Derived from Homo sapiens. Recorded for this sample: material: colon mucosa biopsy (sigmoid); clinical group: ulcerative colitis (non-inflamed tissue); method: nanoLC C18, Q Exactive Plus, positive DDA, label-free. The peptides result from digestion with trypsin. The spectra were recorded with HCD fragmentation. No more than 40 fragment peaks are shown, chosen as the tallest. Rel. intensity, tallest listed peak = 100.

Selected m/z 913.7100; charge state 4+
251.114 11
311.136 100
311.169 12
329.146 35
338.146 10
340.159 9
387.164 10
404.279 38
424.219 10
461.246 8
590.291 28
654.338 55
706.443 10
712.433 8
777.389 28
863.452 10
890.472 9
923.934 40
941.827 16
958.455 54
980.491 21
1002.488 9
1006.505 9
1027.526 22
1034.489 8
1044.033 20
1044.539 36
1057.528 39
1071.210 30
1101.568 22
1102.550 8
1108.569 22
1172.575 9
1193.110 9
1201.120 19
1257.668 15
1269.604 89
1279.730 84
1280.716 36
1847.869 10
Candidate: EAQLEEQFYLQALKLPNQTHPDVPVGDESQAR via the M+1 peak
Certainty: 0.70
Competing matches: EAQLEEQFYLQ[Deamidated]ALKLPNQTHPDVPVGDESQAR 0.20
Precursor neutral mass: 3650.811 Da (M+1 peak)
Fragment assignments under the best match:
311.136 → b3-18
1269.604 → y12
958.455 → y9
923.934 → y17(2+)
1057.528 → y10
1044.539 → y19(2+)
329.146 → b3
590.291 → y5
1027.526 → y27(3+)
980.491 → y18(2+)
941.827 → y25(3+)
424.219 → b4-18
1172.575 → y11
461.246 → y4